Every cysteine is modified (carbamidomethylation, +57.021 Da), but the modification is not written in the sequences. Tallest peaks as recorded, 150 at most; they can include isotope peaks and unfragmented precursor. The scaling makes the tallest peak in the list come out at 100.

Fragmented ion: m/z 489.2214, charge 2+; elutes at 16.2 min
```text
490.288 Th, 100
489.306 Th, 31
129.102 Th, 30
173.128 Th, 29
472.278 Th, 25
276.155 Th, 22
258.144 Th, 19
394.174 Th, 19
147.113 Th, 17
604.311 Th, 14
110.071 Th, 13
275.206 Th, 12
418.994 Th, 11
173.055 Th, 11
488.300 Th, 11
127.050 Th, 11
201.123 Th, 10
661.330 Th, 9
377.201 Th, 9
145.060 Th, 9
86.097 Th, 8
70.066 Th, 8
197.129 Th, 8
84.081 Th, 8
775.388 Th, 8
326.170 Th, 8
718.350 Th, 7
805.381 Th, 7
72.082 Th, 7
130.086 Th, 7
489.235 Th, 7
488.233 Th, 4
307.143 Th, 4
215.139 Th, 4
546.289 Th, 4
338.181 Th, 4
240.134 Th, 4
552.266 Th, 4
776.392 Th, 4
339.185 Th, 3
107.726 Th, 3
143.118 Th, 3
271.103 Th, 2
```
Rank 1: GDSGGPLSCK
Posterior probability: 0.99
Modifications: only the fixed ones
Elemental formula: C38H64N12O16S
Monoisotopic mass: 976.4284 Da
Error: -0.2 ppm
Intensity explained: 29%
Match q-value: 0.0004
Observed mass: 976.428 Da
Residues whose order the peaks leave open: G1-D2, P6-L7
What each peak is: y1 +K 147.113 | y2 +C 307.143 | y3 +S 394.174 | y5 +PL 604.311 | y6 +G 661.330 | y7 +G 718.350 | y8 +S 805.381 | b2 +GD 173.055 | y1-H2O 129.102 | y1-NH3 130.086 | a2 145.060 | immonium P 70.066 | immonium K-NH3 84.081 | immonium L/I 86.097

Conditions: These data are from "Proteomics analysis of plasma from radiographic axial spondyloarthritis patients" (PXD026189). Sample from Homo sapiens. Experimental condition: material: depleted plasma; treatment: adalimumab; clinical group: axial spondyloarthritis, non-responder. Proteins were proteolysed with trypsin. Which instrument? Q Exactive HF.